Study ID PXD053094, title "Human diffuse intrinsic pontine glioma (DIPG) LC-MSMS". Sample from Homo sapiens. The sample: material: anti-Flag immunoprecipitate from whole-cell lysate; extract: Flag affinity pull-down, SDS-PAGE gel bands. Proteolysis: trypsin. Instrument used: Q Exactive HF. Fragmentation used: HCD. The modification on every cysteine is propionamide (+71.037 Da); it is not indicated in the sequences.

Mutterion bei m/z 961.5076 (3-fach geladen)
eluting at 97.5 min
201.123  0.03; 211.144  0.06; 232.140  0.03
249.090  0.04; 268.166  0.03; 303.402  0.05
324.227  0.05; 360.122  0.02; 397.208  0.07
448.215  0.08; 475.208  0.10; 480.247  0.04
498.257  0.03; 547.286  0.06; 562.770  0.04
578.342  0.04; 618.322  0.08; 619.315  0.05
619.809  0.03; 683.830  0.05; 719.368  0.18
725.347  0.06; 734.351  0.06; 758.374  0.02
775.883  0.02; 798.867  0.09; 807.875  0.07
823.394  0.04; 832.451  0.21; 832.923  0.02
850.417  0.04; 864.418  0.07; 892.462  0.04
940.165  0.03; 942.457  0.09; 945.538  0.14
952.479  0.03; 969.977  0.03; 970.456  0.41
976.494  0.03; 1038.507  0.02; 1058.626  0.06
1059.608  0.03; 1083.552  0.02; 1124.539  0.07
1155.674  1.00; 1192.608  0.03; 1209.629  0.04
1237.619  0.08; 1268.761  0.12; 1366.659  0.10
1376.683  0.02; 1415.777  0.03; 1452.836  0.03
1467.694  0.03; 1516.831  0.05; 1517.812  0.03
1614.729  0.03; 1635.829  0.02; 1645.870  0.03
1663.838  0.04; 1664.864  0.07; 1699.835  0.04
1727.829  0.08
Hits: {"CGSRPPPGFPGLETM(ox)LPLLLTAVSEGR": 0.99}
Mods: oxidation on M15
Chemical formula: C127H208N34O38S2
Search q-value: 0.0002
Source protein: Multifunctional protein CAD (CAD, P27708)
Protein positions: 1696-1722
Peak labels: 1155.67 y11 | 970.46 b9 | 832.45 y8 | 719.37 y7 | 945.54 y9 | 1268.76 y12 | 1366.66 b13 | 475.21 b4 | 942.46 a9 | 798.87 b15-H2O^2+ | 1237.62 b12 | 618.32 y6 | 1727.83 b16 | 448.22 y4 | 807.88 b15^2+ | 864.42 b16^2+ | 1124.54 b11 | 397.21 PGLE internal | 1058.63 y10 | 211.14 LP internal | 725.35 b14-H2O^2+ | 734.35 b14^2+ | 547.29 y5 | 619.32 b12^2+ | 683.83 b13^2+ | 324.23 LPL internal | 1516.83 y14 | 562.77 b11^2+ | 1209.63 b23-NH3^2+ | 578.34 y11^2+ | 1699.84 a16 | 1663.84 b16-CH4SO | 823.39 b8 | 249.09 TM(ox) internal | 232.14 y2 | 1415.78 y13 | 1467.69 b14 | 1645.87 y15 | 1452.84 y14-CH4SO | 268.17 PGL internal | 498.26 PGLET internal | 1614.73 b15 | 940.17 precursor-CH4SO^3+